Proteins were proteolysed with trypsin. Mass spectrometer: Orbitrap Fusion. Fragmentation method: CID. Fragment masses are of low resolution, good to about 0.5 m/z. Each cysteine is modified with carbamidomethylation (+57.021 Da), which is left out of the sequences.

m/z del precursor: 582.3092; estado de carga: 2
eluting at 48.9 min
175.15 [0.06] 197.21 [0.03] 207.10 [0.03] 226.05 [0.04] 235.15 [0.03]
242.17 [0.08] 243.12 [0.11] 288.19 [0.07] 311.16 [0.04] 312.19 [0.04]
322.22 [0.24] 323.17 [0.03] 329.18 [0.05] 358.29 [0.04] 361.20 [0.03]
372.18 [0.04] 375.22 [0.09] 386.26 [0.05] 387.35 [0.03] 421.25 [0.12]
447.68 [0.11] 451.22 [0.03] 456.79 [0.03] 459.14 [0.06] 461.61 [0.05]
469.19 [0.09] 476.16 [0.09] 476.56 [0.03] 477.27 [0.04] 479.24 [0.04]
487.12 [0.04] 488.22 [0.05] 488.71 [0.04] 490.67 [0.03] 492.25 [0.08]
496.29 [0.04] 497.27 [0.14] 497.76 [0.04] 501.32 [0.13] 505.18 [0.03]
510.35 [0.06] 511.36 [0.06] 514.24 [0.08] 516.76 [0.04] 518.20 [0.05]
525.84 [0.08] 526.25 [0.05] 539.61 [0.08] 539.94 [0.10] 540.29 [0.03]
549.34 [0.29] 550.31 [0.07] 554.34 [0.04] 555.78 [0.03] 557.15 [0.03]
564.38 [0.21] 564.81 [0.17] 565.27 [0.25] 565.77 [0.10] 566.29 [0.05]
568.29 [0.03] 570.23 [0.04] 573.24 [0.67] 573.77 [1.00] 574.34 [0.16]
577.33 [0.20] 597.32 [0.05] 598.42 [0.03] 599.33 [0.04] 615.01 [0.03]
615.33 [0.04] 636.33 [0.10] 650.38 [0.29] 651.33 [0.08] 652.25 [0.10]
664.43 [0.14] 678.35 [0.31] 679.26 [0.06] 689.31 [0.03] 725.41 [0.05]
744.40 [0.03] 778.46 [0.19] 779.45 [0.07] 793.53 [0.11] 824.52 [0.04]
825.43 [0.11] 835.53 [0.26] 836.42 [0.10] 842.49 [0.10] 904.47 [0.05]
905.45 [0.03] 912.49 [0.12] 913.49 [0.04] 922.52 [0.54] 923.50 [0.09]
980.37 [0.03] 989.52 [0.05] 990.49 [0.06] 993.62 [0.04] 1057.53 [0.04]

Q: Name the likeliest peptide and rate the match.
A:
#1 LGASGQTGAVFR	0.99

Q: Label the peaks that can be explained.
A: y1 +R 175.15 | y2 +F 322.22 | y3 +V 421.25 | y4 +A 492.25 | y5 +G 549.34 | y6 +T 650.38 | y7 +Q 778.46 | y8 +G 835.53 | y9 +S 922.52 | y10 +A 993.62 | y11++ +G 525.84 | b3 +LGA 242.17 | b4 +S 329.18 | b5 +G 386.26 | b6 +Q 514.24 | b7 +T 615.33 | b10 +GAV 842.49 | b11 +F 989.52 | y9-H2O 904.47 | b4-H2O 311.16 | b6-H2O 496.29 | b7-H2O 597.32 | b9-H2O 725.41 | b10-H2O 824.52 | b10-NH3 825.43 | a5 358.29 | b6-NH3 or y10++ 497.27 | precursor-H2O++ 573.77 | y5 M+1 550.31 | y6 M+1 651.33 | y7 M+1 779.45 | y8 M+1 836.42 | y9 M+1 923.50

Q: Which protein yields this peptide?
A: Alcohol dehydrogenase 4 (AB1Y20_019126, A0AB34JQI0), residues 18 to 29.